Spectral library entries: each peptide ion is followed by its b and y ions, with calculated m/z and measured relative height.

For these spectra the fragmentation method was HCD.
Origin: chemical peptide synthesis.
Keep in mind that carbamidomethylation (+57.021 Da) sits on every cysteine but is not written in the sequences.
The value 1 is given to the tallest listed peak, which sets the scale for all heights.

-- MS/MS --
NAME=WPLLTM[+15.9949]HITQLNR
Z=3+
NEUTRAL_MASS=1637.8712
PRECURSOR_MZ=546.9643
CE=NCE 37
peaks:
- mz[631.352] = 1.00 <y5>
- mz[881.495] = 0.45 <y7>
- mz[744.436] = 0.44 <y6>
- mz[175.119] = 0.29 <y1>
- mz[530.305] = 0.22 <y4>
- mz[441.251] = 0.20 <y7^2>
- mz[726.903] = 0.15 <y12^2>
- mz[514.769] = 0.14 <y8^2>
- mz[621.835] = 0.11 <y10^2>
- mz[402.246] = 0.10 <y3>
- mz[1028.531] = 0.06 <y8>
- mz[565.293] = 0.06 <y9^2>
- mz[1129.578] = 0.05 <y9>
- mz[678.377] = 0.05 <y11^2>

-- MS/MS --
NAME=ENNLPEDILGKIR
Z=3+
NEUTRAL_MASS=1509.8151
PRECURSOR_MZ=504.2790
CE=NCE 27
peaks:
- mz[520.809] = 1.00 <y9^2>
- mz[577.351] = 0.08 <y10^2>
- mz[473.319] = 0.07 <y4>
- mz[472.282] = 0.06 <y8^2>
- mz[586.404] = 0.05 <y5>
- mz[634.372] = 0.05 <y11^2>
- mz[814.515] = 0.04 <y7>
- mz[1040.610] = 0.03 <y9>
- mz[244.093] = 0.03 <b2>
- mz[358.136] = 0.03 <b3>
- mz[407.761] = 0.03 <y7^2>
- mz[943.557] = 0.02 <y8>
- mz[699.488] = 0.02 <y6>
- mz[350.247] = 0.01 <y6^2>
- mz[691.394] = 0.01 <y12^2>
- mz[293.705] = 0.01 <y5^2>
- mz[471.220] = 0.01 <b4>
- mz[288.203] = 0.01 <y2>
- mz[237.163] = 0.01 <y4^2>
- mz[175.119] = 0.01 <y1>
- mz[416.298] = 0.01 <y3>
- mz[812.342] = 0.01 <b7>
- mz[925.426] = 0.01 <b8>

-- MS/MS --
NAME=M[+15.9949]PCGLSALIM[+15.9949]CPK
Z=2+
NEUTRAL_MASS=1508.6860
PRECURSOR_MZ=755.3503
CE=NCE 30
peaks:
- mz[935.469] = 1.00 <y8>
- mz[1105.574] = 0.56 <y10>
- mz[244.166] = 0.45 <y2>
- mz[664.316] = 0.44 <y5>
- mz[848.437] = 0.43 <y7>
- mz[777.400] = 0.43 <y6>
- mz[681.833] = 0.42 <y12^2>
- mz[551.232] = 0.42 <y4>
- mz[404.196] = 0.34 <y3>
- mz[1265.605] = 0.31 <y11>
- mz[245.095] = 0.27 <b2>
- mz[405.126] = 0.24 <b3>
- mz[575.232] = 0.17 <b5>
- mz[1048.553] = 0.17 <y9>
- mz[846.385] = 0.13 <b8>
- mz[959.469] = 0.12 <b9>
- mz[462.148] = 0.11 <b4>
- mz[147.113] = 0.09 <y1>
- mz[1362.658] = 0.09 <y12>
- mz[633.306] = 0.07 <y11^2>
- mz[733.301] = 0.04 <b7>
- mz[662.264] = 0.03 <b6>

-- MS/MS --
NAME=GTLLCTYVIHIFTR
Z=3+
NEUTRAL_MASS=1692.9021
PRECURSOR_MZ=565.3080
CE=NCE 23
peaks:
- mz[655.340] = 1.00 <y10^2>
- mz[711.882] = 0.62 <y11^2>
- mz[575.324] = 0.22 <y9^2>
- mz[768.424] = 0.21 <y12^2>
- mz[272.160] = 0.12 <b3>
- mz[385.245] = 0.09 <b4>
- mz[159.076] = 0.07 <b2>
- mz[524.801] = 0.07 <y8^2>
- mz[673.378] = 0.06 <y5>
- mz[646.323] = 0.04 <b6>
- mz[786.462] = 0.04 <y6>
- mz[443.269] = 0.04 <y7^2>
- mz[536.319] = 0.03 <y4>
- mz[545.275] = 0.03 <b5>
- mz[423.235] = 0.03 <y3>
- mz[885.531] = 0.02 <y7>
- mz[393.735] = 0.02 <y6^2>
- mz[337.193] = 0.02 <y5^2>
- mz[1048.594] = 0.01 <y8>
- mz[1149.641] = 0.01 <y9>
- mz[276.167] = 0.01 <y2>
- mz[175.119] = 0.01 <y1>
- mz[1309.672] = 0.01 <y10>
- mz[579.802] = 0.01 <b10^2>

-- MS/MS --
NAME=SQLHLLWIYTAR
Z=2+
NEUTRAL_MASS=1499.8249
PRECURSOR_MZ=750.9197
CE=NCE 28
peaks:
- mz[922.515] = 1.00 <y7>
- mz[586.832] = 0.73 <y9^2>
- mz[809.430] = 0.70 <y6>
- mz[1035.599] = 0.69 <y8>
- mz[579.325] = 0.44 <b5>
- mz[466.241] = 0.44 <b4>
- mz[1172.657] = 0.40 <y9>
- mz[216.098] = 0.35 <b2>
- mz[692.409] = 0.32 <b6>
- mz[643.374] = 0.27 <y10^2>
- mz[623.351] = 0.25 <y5>
- mz[510.267] = 0.20 <y4>
- mz[347.204] = 0.08 <y3>
- mz[329.182] = 0.08 <b3>
- mz[878.488] = 0.08 <b7>
- mz[991.572] = 0.08 <b8>
- mz[175.119] = 0.08 <y1>